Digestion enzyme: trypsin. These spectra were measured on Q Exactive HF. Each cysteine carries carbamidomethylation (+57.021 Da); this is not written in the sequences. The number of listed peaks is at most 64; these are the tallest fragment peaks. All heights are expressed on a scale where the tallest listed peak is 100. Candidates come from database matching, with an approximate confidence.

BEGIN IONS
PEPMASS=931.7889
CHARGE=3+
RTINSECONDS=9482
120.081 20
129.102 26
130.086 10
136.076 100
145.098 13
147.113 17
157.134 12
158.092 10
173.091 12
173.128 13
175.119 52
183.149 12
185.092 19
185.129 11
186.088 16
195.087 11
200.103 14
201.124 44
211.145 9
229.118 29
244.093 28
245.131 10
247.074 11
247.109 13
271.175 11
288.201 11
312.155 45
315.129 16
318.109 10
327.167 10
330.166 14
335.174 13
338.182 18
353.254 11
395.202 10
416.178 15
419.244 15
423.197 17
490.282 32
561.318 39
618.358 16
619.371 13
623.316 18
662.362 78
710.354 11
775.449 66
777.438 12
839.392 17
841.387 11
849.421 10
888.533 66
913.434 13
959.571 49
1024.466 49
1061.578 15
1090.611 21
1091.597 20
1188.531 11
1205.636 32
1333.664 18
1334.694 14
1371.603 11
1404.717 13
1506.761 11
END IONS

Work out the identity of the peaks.
175.12 -> y1 +R; 288.20 -> y2 +I; 419.24 -> y3 +M; 490.28 -> y4 +A; 561.32 -> y5 +A; 662.36 -> y6 +T; 775.45 -> y7 +L; 888.53 -> y8 +L; 959.57 -> y9 +A; 1090.61 -> y10 +M; 1205.64 -> y11 +D; 201.12 -> b2 +TV; 338.18 -> b3 +H; 395.20 -> b4 +G; 623.32 -> b6 +LD; 710.35 -> b7 +S; 839.39 -> b8 +E; 1024.47 -> b10 +GQ; 158.09 -> y1-NH3; 271.18 -> y2-NH3; 1371.60 -> b13-H2O; 173.13 -> a2; 145.10 -> int(TA-CO); 157.13 -> int(AL-CO); 173.09 -> int(TA); 185.13 -> int(AL); 186.09 -> int(GQ); 195.09 -> int(HG); 200.10 -> int(AQ); 229.12 -> int(LD); 244.09 -> int(QD); 245.13 -> int(MI); 247.07 -> int(DM); 315.13 -> int(EGQ); 318.11 -> int(DMA); 416.18 -> int(TAQD); 423.20 -> int(HGLD); 136.08 -> Imm-Y

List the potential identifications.
* TVHGLDSEGQYTTAQDMALLTAAMIR - firm, 99%

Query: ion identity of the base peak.
The peak at m/z 136.076 is assigned to Imm-Y, which represents the immonium ion of tyrosine.

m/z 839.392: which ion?
The m/z 839.392 peak is b8, meaning the first 8 residues (TVHGLDSE), charge 1+.